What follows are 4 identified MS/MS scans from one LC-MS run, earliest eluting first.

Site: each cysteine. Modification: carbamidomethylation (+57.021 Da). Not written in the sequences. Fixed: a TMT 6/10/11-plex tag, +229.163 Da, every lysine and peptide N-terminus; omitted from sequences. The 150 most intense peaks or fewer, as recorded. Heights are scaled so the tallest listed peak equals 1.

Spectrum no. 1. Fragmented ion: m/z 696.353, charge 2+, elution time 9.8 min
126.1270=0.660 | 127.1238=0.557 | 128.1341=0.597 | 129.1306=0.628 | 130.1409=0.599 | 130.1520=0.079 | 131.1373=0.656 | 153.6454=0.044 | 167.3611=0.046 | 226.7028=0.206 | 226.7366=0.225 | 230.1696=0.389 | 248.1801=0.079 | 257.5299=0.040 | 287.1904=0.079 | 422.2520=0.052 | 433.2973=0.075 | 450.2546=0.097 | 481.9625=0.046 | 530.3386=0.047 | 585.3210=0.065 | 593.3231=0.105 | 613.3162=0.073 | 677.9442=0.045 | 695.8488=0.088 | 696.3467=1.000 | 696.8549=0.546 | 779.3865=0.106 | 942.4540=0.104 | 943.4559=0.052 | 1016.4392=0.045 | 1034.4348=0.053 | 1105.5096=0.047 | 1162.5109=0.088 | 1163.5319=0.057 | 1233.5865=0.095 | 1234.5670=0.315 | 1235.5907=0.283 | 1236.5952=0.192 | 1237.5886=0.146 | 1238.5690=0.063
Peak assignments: 126.1270 = tag reporter | 127.1238 = tag reporter | 128.1341 = tag reporter | 129.1306 = tag reporter | 130.1409 = tag reporter | 131.1373 = tag reporter | 230.1696 = whole tag | 287.1904 = b1 | 422.2520 = a2 | 433.2973 = y2 | 450.2546 = b2 | 585.3210 = a3 | 593.3231 = y3 | 613.3162 = b3 | 696.3467 = precursor++ | 696.8549 = precursor++ isotope | 779.3865 = y5 | 942.4540 = y6 | 943.4559 = y6 isotope | 1016.4392 = b7 | 1105.5096 = y7
Likeliest peptide: GYYGECGK
Assignment confidence: 0.99
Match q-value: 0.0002
Residues the ladder does not order: G4-E5

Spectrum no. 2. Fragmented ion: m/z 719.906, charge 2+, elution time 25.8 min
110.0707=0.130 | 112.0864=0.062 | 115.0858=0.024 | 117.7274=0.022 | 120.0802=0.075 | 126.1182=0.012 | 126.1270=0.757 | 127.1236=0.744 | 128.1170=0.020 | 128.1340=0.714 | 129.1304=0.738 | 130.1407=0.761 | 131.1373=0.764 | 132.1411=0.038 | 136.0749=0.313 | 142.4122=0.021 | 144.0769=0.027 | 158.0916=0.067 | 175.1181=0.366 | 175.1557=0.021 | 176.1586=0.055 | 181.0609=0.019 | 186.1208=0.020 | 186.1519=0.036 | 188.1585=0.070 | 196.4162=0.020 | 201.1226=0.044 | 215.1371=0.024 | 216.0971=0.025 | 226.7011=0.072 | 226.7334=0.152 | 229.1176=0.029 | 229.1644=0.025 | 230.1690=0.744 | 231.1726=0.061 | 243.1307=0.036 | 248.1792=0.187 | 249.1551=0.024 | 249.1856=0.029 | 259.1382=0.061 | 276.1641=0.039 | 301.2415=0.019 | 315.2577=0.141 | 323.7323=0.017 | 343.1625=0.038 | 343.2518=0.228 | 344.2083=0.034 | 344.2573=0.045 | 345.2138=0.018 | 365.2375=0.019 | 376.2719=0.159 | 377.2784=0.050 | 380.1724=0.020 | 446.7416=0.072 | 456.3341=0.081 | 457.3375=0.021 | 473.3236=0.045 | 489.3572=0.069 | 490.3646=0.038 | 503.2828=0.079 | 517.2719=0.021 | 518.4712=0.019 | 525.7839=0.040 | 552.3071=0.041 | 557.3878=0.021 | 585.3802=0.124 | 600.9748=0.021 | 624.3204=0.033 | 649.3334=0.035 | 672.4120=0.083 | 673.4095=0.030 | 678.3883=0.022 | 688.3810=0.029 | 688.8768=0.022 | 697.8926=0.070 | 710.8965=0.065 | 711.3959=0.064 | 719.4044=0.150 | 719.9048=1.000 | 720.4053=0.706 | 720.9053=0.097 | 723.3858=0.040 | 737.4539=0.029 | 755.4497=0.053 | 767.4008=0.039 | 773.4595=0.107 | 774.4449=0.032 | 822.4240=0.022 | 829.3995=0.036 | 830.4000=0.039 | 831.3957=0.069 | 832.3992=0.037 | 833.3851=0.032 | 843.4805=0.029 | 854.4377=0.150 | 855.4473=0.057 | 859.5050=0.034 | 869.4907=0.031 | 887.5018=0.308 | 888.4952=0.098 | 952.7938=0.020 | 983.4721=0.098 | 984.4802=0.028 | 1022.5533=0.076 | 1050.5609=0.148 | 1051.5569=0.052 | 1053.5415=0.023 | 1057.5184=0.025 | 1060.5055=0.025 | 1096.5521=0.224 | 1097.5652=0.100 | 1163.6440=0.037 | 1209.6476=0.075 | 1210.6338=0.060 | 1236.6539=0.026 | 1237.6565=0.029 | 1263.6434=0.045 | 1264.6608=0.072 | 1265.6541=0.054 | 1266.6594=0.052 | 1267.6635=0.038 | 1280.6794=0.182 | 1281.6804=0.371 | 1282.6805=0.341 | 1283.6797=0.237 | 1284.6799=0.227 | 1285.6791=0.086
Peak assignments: 112.0864 = immonium R-NH3 | 126.1182 = tag reporter | 126.1270 = tag reporter | 127.1236 = tag reporter | 128.1340 = tag reporter | 129.1304 = tag reporter | 130.1407 = tag reporter | 131.1373 = tag reporter | 132.1411 = tag reporter isotope | 136.0749 = immonium Y | 158.0916 = y1-NH3 | 175.1181 = y1 | 215.1371 = int. IT | 216.0971 = int. TN | 230.1690 = whole tag | 231.1726 = whole tag isotope | 243.1307 = int. LE | 259.1382 = y2-NH3 | 276.1641 = y2 | 315.2577 = a1 | 343.2518 = b1 | 344.2573 = b1 isotope | 456.3341 = b2 | 457.3375 = b2 isotope | 552.3071 = y4 | 557.3878 = a3 | 585.3802 = b3 | 649.3334 = y5-NH3 | 672.4120 = b4 | 673.4095 = b4 isotope | 710.8965 = precursor-H2O++ | 711.3959 = precursor-H2O++ isotope | 719.9048 = precursor++ | 720.4053 = precursor++ isotope | 720.9053 = precursor++ 2nd isotope | 755.4497 = b5-H2O | 767.4008 = y6 | 773.4595 = b5 | 854.4377 = y7 | 855.4473 = y7 isotope | 859.5050 = a6 | 869.4907 = b6-H2O | 887.5018 = b6 | 888.4952 = b6 isotope | 983.4721 = y8 | 984.4802 = y8 isotope | 1022.5533 = a7 | 1050.5609 = b7 | 1051.5569 = b7 isotope | 1096.5521 = y9 | 1097.5652 = y9 isotope | 1163.6440 = b8
Likeliest peptide: LLESTNYITR
Assignment confidence: 0.99
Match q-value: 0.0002
Residues the ladder does not order: none

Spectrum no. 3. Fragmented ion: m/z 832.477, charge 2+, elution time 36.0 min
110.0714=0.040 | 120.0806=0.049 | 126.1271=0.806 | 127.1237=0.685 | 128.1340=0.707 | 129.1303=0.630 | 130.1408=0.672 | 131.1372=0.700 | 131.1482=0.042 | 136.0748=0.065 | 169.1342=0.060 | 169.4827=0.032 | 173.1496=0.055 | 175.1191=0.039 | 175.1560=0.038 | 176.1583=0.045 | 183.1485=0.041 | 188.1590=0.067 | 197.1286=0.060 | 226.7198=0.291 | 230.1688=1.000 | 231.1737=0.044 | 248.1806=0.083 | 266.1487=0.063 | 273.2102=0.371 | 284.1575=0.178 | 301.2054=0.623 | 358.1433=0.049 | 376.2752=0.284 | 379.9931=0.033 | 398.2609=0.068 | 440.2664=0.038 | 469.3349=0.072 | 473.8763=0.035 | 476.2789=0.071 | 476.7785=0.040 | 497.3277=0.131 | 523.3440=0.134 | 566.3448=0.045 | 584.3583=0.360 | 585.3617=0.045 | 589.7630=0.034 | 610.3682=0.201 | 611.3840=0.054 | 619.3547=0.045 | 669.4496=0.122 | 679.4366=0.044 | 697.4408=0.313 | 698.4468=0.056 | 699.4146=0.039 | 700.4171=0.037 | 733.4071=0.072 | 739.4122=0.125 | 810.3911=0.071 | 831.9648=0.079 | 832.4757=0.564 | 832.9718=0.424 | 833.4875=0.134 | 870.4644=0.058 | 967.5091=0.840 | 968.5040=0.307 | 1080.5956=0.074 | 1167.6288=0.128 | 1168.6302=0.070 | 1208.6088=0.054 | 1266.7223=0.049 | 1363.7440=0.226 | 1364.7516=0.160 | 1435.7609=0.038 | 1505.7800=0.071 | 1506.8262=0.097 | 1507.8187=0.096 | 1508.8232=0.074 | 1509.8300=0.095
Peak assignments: 120.0806 = immonium F | 126.1271 = tag reporter | 127.1237 = tag reporter | 128.1340 = tag reporter | 129.1303 = tag reporter | 130.1408 = tag reporter | 131.1372 = tag reporter | 131.1482 = tag reporter | 169.1342 = int. PV-CO | 197.1286 = int. PV | 230.1688 = whole tag | 231.1737 = whole tag isotope | 266.1487 = int. PVS-H2O | 273.2102 = a1 | 284.1575 = int. PVS | 301.2054 = b1 | 358.1433 = int. PME | 376.2752 = y1 | 398.2609 = b2 | 469.3349 = a3 | 497.3277 = b3 | 523.3440 = y2 | 566.3448 = b4-H2O | 584.3583 = b4 | 585.3617 = b4 isotope | 610.3682 = y3 | 669.4496 = a5 | 679.4366 = b5-H2O | 697.4408 = b5 | 698.4468 = b5 isotope | 739.4122 = y4 | 832.4757 = precursor++ | 832.9718 = precursor++ isotope | 833.4875 = precursor++ 2nd isotope | 870.4644 = y5 | 967.5091 = y6 | 968.5040 = y6 isotope | 1080.5956 = y7 | 1167.6288 = y8 | 1168.6302 = y8 isotope | 1363.7440 = y10 | 1364.7516 = y10 isotope
Likeliest peptide: APVSLPMESFK
Assignment confidence: 0.99
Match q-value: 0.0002
Source protein: Aminoaldehyde dehydrogenase ALDH10A8, chloroplastic (ALDH10A8, Q9S795)
Protein positions: 134-144
Residues the ladder does not order: none

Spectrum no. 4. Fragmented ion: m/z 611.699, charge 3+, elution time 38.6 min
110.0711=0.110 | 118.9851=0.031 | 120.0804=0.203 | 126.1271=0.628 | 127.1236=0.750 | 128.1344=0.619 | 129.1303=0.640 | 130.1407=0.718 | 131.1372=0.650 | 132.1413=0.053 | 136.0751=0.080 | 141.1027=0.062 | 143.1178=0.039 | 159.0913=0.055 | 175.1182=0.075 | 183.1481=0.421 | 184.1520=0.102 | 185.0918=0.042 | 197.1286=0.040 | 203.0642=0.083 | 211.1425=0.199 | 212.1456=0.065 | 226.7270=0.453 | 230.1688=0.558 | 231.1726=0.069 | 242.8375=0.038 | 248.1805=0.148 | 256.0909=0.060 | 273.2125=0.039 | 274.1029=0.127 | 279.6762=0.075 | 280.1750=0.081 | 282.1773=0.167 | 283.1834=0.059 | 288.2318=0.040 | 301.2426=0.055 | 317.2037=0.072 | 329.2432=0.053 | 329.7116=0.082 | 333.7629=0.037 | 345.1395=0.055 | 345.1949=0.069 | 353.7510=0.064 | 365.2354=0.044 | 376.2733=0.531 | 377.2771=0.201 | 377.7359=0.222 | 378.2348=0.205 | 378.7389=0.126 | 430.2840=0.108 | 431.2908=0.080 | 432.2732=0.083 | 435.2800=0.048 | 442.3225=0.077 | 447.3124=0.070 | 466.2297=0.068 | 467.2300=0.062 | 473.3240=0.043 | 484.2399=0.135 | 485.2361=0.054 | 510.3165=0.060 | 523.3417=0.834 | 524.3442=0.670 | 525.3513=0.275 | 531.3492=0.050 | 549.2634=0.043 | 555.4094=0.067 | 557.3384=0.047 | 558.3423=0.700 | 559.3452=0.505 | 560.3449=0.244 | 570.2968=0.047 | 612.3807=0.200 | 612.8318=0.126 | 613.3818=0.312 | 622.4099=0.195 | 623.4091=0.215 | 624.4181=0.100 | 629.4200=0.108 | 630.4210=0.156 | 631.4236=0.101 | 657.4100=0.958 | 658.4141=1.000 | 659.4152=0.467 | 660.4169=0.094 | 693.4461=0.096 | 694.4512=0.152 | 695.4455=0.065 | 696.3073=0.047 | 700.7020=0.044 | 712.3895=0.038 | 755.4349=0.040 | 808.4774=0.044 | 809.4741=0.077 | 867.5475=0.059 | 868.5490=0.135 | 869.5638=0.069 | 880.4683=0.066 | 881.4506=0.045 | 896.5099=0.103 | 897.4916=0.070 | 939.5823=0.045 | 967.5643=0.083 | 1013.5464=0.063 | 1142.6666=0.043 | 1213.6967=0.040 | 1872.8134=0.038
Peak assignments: 120.0804 = immonium F | 126.1271 = tag reporter | 127.1236 = tag reporter | 128.1344 = tag reporter | 129.1303 = tag reporter | 130.1407 = tag reporter | 131.1372 = tag reporter | 132.1413 = tag reporter isotope | 230.1688 = whole tag | 231.1726 = whole tag isotope | 256.0909 = int. ASD-H2O | 274.1029 = int. ASD | 282.1773 = int. PIA | 283.1834 = int. PIA isotope | 317.2037 = b1 | 345.1395 = int. ASDA | 376.2733 = y1 | 377.2771 = y1 isotope | 430.2840 = b2 | 484.2399 = int. PIASD | 485.2361 = int. PIASD isotope | 523.3417 = y2 | 558.3423 = b3 | 559.3452 = b3 isotope | 560.3449 = b3 2nd isotope | 622.4099 = y3 | 629.4200 = a4 | 657.4100 = b4 | 693.4461 = y4 | 808.4774 = y5 | 867.5475 = b6
Likeliest peptide: SLQVPIASDAVFK
Assignment confidence: 0.99
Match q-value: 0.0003
Source protein: Inosine-5'-monophosphate dehydrogenase 2 (At1g16350, Q9SA34)
Protein positions: 99-111
Residues the ladder does not order: P5-I6, A7-S8

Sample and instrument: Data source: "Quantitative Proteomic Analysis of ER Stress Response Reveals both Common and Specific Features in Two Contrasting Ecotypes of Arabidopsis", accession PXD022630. Source species: Arabidopsis thaliana. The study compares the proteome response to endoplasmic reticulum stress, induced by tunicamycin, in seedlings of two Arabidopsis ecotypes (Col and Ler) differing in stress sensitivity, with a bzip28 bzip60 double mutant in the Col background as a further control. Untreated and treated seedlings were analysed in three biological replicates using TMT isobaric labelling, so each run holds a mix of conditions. Digest: trypsin. The peptide ions were fragmented by HCD; the mass spectrometer was Q Exactive.